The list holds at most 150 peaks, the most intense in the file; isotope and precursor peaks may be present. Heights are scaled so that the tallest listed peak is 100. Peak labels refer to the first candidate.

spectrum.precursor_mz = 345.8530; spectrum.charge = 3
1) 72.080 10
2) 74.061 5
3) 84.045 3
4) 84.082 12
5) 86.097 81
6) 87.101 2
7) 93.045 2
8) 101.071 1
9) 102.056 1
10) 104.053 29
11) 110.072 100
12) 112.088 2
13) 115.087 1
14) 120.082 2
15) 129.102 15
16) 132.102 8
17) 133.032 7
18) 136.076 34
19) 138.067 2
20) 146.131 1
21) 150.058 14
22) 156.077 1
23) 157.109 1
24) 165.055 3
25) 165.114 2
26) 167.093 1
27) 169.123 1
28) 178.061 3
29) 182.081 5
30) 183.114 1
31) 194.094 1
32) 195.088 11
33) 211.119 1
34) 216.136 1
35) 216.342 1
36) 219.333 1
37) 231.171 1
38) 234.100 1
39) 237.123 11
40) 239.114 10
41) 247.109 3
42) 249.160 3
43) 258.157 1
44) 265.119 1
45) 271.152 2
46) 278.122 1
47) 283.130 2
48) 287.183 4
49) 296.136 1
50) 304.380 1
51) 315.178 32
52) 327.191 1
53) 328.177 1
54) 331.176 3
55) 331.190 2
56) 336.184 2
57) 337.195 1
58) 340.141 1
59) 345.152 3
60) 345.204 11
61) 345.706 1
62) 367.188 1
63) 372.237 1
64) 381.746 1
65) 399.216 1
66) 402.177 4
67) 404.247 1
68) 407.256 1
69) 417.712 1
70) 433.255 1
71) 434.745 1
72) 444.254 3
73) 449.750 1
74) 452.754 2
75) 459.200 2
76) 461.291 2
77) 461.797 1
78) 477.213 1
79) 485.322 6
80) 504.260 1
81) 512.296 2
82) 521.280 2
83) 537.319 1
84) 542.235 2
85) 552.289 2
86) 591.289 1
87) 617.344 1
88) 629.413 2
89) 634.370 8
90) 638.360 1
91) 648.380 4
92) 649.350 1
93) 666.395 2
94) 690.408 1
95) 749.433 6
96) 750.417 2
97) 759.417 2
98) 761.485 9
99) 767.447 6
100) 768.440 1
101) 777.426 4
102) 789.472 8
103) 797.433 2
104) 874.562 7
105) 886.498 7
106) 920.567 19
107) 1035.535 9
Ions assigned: immonium T (74.061) | immonium K-NH3 (84.082) | immonium L/I (86.097) | immonium L/I M+1 (87.101) | immonium M (104.053) | immonium H (110.072) | immonium R-NH3 (112.088) | immonium Y (136.076) | y1 (150.058) | a2 (211.119) | internal SK (216.136) | internal TY-CO (237.123) | b2 (239.114) | internal TY-H2O (247.109) | internal TY (265.119) | b5++ (336.184) | internal RSK (372.237) | y6++ (399.216) | b3 (402.177) | internal YLR (433.255) | b7-H2O++ (434.745) | internal LRSK (485.322) | y4-NH3 (504.260) | y5-NH3 (617.344) | y5 (634.370) | y6 (797.433) | b7 (886.498) | precursor (1035.535)
What it could be: {"HTYLRSKM": "98%"}
Molecular formula: C45H74N14O12S; Precursor mass error: +3.9 ppm; Backbone bonds with an ion: 4 of 7; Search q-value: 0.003; Source protein: Nucleolar protein 56 (NOP56, O00567); Residues: 282-289; Protein's organism: Homo sapiens; Precursor neutral mass: 1034.537 Da; Order taken from the database: H1-T2, L4-R5, S6-K7

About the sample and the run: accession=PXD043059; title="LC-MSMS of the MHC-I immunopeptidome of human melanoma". The sample is from Homo sapiens. Sample details: extract: MHC class I immunoprecipitated peptides. Enzyme: none (no digestion step). Run on orbitrap.